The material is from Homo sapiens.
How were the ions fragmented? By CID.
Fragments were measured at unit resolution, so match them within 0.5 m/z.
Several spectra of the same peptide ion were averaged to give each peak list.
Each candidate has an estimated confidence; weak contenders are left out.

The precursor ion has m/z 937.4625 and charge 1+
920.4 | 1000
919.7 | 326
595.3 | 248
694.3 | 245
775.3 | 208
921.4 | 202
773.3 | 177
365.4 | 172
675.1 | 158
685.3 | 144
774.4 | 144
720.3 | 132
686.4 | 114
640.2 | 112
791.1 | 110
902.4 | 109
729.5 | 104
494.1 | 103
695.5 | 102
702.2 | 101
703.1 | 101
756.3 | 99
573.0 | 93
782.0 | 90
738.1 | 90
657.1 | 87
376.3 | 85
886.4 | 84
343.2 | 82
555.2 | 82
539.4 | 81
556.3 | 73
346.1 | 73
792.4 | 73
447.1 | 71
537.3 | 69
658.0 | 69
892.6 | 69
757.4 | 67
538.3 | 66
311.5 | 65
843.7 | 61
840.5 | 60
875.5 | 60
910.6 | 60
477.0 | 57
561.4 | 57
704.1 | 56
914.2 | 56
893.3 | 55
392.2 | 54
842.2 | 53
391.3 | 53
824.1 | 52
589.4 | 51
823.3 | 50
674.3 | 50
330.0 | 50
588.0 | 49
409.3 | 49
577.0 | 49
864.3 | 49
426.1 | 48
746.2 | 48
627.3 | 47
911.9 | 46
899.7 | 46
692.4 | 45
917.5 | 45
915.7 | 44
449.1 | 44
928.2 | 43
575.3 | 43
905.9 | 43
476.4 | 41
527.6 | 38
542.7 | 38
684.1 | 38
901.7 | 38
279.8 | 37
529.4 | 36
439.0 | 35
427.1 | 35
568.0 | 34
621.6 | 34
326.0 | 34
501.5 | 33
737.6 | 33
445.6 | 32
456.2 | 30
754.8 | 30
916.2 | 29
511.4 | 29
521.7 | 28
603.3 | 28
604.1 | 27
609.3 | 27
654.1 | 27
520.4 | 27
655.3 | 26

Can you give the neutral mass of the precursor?
Computed: 936.455 Da. Method: (m/z − 1.00728) × 1.

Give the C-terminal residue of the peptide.
Lysine, i.e. K.

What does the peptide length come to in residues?
Number of residues: 8.

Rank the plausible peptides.
- NEVTEFAK (very high)

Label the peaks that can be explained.
b3+ 343.2, y4+ 494.1, b5-H2O+ 555.2, b5+ 573.0, y5+ 595.3, y6+ 694.3, b6-H2O+ 702.2, b6+ 720.3, b7-H2O+ 773.3, b7+ 791.1, precursor-NH3+ 920.4

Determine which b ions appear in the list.
b3, b5, b6 and b7.